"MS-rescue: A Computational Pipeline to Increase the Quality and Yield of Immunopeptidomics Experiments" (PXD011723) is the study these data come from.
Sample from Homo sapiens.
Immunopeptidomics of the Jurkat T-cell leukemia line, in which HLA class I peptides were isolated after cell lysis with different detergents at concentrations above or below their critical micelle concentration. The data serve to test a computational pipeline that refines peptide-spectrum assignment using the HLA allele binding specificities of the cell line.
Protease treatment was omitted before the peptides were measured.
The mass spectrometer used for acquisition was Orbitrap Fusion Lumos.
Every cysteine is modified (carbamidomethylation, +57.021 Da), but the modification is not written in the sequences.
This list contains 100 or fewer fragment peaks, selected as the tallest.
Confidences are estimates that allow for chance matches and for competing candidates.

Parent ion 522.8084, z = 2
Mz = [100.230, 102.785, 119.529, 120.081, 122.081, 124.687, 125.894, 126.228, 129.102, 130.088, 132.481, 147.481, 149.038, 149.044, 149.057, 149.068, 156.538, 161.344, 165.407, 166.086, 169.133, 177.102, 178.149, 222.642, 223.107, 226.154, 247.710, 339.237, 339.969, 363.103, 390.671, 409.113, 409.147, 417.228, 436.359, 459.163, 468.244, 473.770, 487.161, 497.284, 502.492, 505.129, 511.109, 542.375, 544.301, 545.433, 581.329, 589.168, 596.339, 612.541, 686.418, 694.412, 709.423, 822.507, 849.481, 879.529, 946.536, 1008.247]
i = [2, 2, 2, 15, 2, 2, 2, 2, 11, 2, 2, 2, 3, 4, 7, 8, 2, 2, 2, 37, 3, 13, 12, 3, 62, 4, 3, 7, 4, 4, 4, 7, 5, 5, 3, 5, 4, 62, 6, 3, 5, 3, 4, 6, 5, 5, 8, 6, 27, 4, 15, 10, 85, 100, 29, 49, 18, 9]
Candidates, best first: {"KPIEQLLGF": "99%"}
Elemental formula: C50H81N11O13; Monoisotopic mass: 1043.6015 Da; Mass error: +0.7 ppm; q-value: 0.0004; From protein: Anaphase-promoting complex subunit 16 (ANAPC16, Q96DE5); Protein's organism: Homo sapiens; Neutral mass: 1043.602 Da
Peak labels: y1 +F 166.086, y2 +G 223.107, b2 +KP 226.154, b3 +I 339.237, b5 +EQ 596.339, b6 +L 709.423, b7 +L 822.507, b8 +G 879.529, int(PIEQ) 468.244, int(PIEQL) 581.329, int(PIEQLL) 694.412, F immonium 120.081